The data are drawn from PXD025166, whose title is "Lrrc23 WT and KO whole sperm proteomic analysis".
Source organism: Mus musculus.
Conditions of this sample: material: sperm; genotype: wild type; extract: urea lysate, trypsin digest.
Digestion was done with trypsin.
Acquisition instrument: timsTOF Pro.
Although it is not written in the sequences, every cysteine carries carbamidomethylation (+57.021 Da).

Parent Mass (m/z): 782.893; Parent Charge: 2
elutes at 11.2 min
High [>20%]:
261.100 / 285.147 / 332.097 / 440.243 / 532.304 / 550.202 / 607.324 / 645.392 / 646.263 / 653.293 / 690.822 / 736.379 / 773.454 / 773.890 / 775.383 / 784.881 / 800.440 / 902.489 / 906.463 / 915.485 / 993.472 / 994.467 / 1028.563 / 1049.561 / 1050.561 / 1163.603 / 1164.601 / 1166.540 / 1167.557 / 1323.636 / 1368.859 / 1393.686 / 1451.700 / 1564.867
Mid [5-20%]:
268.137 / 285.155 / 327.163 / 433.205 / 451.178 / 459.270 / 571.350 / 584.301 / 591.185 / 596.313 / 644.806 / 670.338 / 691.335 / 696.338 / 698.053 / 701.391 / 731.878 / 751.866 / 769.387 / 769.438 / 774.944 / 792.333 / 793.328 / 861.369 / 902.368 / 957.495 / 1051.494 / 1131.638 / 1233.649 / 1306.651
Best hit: IAGCNFEQLSNAIK [almost certain]
Mods: only the fixed ones | Monoisotopic mass: 1563.7715 Da | Matched intensity: 33% | Protein's organism: Mus musculus | Precursor neutral mass: 1563.771 Da | Residues whose order the peaks leave open: S10-K14
Matched peaks:
532.304	y5
645.392	y6
646.263	b6-NH3
690.822	y12^2
773.454	y7
773.890	precursor-H2O^2
792.333	b7
902.368	b8-H2O
902.489	y8
1049.561	y9
1163.603	y10
1164.601	y10 13C
1323.636	y11
1451.700	y13